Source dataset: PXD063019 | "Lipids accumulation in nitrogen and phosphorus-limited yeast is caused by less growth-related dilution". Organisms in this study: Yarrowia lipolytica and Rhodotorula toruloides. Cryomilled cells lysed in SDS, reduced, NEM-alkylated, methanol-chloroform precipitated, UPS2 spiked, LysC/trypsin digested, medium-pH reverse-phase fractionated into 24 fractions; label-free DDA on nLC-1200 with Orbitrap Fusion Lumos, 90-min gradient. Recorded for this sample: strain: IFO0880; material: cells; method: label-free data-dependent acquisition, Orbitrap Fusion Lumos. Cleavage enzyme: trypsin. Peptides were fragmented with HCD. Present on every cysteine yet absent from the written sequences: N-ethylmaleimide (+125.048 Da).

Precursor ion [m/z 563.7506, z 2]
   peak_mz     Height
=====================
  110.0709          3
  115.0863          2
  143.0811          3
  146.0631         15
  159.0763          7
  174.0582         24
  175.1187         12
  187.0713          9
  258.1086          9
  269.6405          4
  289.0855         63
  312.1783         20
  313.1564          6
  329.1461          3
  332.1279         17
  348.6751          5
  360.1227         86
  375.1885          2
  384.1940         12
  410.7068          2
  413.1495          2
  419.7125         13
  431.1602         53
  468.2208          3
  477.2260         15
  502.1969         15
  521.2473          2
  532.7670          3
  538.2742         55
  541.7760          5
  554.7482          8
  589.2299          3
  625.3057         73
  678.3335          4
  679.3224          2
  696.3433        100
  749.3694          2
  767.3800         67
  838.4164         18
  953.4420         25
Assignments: immonium H (110.0709) | internal AA-CO (115.0863) | internal AA (143.0811) | a1 (146.0631) | internal AS (159.0763) | b1 (174.0582) | y1 (175.1187) | internal DA (187.0713) | internal DAA (258.1086) | b2 (289.0855) | y2 (312.1783) | y5^2 (313.1564) | internal DAAA (329.1461) | a3 (332.1279) | y6^2 (348.6751) | b3 (360.1227) | y7-H2O^2 (375.1885) | y7^2 (384.1940) | y8-H2O^2 (410.7068) | b4-H2O (413.1495) | y8^2 (419.7125) | b4 (431.1602) | y9-H2O^2 (468.2208) | y9^2 (477.2260) | b5 (502.1969) | y4-NH3 (521.2473) | y4 (538.2742) | precursor-H2O^2 (554.7482) | b6 (589.2299) | y5 (625.3057) | y6-H2O (678.3335) | y6-NH3 (679.3224) | y6 (696.3433) | y7-H2O (749.3694) | y7 (767.3800) | y8 (838.4164) | y9 (953.4420)
Match: (ac)-MDAAASPEHR
Posterior probability: 99%
Other contenders: n/a
Molecular formula: C45H71N15O17S
Monoisotopic mass: 1125.4873 Da
Precursor mass error: -0.6 ppm
Share of listed intensity explained: 98%
Bond coverage: 8 of 9
Source protein: Integrase zinc-binding domain-containing protein (FGENESH: predicted gene_3.318, A0A0K3CFM6)
Taxon: Rhodotorula toruloides
Residues whose order the peaks leave open: P7-E8